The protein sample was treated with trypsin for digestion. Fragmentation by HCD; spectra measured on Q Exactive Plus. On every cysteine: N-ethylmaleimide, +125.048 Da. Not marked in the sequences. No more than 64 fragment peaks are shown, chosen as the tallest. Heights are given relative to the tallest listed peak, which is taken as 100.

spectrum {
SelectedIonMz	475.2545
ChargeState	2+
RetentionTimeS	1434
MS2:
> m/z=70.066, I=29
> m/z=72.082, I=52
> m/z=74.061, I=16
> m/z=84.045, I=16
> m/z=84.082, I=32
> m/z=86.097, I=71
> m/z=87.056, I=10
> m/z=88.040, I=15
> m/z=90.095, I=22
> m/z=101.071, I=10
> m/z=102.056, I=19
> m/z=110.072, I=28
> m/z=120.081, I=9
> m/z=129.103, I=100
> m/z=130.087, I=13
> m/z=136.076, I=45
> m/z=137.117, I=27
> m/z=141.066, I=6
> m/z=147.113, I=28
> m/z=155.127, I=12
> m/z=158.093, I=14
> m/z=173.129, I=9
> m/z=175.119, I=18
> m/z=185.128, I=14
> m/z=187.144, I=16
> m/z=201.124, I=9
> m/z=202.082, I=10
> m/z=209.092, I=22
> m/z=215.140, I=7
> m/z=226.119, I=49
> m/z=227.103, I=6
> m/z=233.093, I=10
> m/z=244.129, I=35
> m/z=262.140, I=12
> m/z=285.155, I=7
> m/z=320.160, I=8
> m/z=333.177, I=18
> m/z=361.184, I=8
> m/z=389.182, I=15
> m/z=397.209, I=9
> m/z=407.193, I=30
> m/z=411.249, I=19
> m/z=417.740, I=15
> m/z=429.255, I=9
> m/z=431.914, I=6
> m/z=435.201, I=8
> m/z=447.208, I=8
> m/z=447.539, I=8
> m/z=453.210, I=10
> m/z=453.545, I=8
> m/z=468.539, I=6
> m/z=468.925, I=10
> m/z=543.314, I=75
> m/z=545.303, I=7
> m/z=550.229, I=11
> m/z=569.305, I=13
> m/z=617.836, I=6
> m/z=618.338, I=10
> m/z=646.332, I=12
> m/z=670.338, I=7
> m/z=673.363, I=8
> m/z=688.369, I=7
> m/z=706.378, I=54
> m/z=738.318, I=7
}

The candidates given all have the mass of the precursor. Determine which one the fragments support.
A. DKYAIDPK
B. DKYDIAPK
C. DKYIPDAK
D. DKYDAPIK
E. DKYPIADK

E
Matching the b and y ions to the spectrum gives 6 for A, 6 for B, 7 for C, 6 for D and 9 for E.

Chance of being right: 99%
Ions assigned:
* 70.066 = immonium P
* 84.082 = immonium K-NH3
* 86.097 = immonium L/I
* 88.040 = a1
* 129.103 = y1-H2O
* 130.087 = y1-NH3
* 136.076 = immonium Y
* 147.113 = y1
* 185.128 = IA internal
* 226.119 = b2-H2O
* 227.103 = b2-NH3
* 244.129 = b2
* 262.140 = y2
* 333.177 = y3
* 389.182 = b3-H2O
* 397.209 = PIAD internal
* 407.193 = b3
* 417.740 = y7++
* 543.314 = y5
* 688.369 = b6
* 706.378 = y6